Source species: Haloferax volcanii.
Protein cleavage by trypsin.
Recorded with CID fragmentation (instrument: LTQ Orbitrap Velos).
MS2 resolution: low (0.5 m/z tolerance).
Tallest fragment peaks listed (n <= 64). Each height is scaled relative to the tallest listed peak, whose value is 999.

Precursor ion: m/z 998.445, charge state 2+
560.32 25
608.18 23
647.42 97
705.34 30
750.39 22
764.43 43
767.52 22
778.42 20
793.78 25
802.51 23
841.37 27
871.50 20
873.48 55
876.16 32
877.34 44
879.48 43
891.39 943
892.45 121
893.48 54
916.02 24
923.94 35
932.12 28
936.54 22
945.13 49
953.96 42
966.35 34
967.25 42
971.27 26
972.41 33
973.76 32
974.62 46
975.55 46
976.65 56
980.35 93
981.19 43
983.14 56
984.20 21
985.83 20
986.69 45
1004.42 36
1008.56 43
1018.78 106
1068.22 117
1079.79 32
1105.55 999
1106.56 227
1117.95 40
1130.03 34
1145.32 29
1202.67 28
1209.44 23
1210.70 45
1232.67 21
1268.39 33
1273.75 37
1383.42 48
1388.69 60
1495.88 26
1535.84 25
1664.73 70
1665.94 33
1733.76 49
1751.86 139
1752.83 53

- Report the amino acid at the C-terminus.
  It is glutamate (E).

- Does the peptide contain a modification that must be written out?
  No, none to report.

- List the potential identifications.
  DPDGHEIEVIPADFESPE
Confidence: 99%

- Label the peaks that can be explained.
  1105.55 = b10 | 891.39 = y8 | 1106.56 = b10 M+1 | 1751.86 = b16 | 1664.73 = b15 | 1388.69 = b13 | 873.48 = y8-H2O | 1752.83 = b16 M+1 | 1733.76 = b16-H2O | 764.43 = b7 | 1273.75 = b12 | 1004.42 = y9 | 705.34 = y6-H2O | 1202.67 = b11 | 1535.84 = b14 | 608.18 = y5 | 1232.67 = y11

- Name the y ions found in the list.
  y5, y8, y9 and y11.